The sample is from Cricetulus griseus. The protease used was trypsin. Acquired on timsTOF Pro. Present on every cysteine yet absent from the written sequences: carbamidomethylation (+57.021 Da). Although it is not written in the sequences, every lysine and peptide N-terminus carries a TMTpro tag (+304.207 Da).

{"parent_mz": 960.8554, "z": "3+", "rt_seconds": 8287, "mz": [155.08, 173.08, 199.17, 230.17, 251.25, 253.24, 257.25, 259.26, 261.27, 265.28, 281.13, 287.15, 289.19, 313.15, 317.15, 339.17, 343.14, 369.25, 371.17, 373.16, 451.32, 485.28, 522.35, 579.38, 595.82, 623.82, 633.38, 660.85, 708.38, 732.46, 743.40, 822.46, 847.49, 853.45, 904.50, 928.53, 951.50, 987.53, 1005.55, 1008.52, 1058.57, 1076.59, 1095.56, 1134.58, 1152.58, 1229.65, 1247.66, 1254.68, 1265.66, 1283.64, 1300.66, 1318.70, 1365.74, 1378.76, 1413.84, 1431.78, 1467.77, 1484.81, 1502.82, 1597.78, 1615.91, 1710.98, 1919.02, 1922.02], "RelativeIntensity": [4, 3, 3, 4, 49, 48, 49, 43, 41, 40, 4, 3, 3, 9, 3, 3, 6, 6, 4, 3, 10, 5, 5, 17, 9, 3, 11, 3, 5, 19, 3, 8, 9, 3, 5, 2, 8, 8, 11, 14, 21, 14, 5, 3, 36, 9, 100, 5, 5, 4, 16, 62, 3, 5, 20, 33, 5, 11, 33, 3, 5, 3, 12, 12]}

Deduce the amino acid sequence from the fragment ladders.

The precursor sits at m/z 960.8554 with charge 3+, so the neutral mass is 2879.544 Da.

The y ladder begins at 19.018 (water plus a proton) and is read from the C-terminus:
y1 451.32: +432.30 = K(+304.21)
y2 522.35: +71.03 = A
y3 579.38: +57.03 = G
y5 822.46: +243.08 = maybe D + Q, or E + N; order not shown
y6 951.50: +129.04 = E
y7 1008.52: +57.02 = G
y8 1095.56: +87.04 = S
y9 1152.58: +57.02 = G
y10 1265.66: +113.08 = L/I
y11 1378.76: +113.10 = L/I
Gap from the last y ion to MH+: 1501.79 = residues not identified by this step

In the b series, reading runs from the N-terminus and begins at a proton (1.007):
b 633.38: +632.37 = residues not identified by this step
b 732.46: +99.08 = V
b 847.49: +115.03 = D
b 904.50: +57.01 = G
b 1005.55: +101.05 = T
b 1076.59: +71.04 = A
b 1247.66: +171.07 = maybe G + N; order not shown
b 1318.70: +71.04 = A
b 1431.78: +113.08 = L/I
b 1502.82: +71.04 = A
b 1615.91: +113.09 = L/I

Combined: <gap 632.37>VDGTA<gap 171.07>ALALLGSGE<gap 243.08>GAK. These steps give only the mass of each gap. Mass does not tell L from I, so L stands for either.

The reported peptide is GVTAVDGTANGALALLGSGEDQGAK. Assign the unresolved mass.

[+304.2071]-GVTA accounts for the 632.37 gap (calc. 632.382).
NG accounts for the 171.07 gap (calc. 171.064).
DQ accounts for the 243.08 gap (calc. 243.086).
Peptide mass: 2879.549 Da (calculated).

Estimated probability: 0.99
Assigned peaks: internal ALAL = 369.25, y1 = 451.32, y2 = 522.35, y3 = 579.38, b4 = 633.38, b5 = 732.46, y5 = 822.46, b6 = 847.49, b7 = 904.50, y6 = 951.50, b8-H2O = 987.53, b8 = 1005.55, y7 = 1008.52, b9-H2O = 1058.57, b9 = 1076.59, y8 = 1095.56, y9-H2O = 1134.58, y9 = 1152.58, b11-H2O = 1229.65, b11 = 1247.66, y10 = 1265.66, b12-H2O = 1300.66, b12 = 1318.70, y11 = 1378.76, b13 = 1431.78, b14-H2O = 1484.81, b14 = 1502.82, b15 = 1615.91, b16-H2O = 1710.98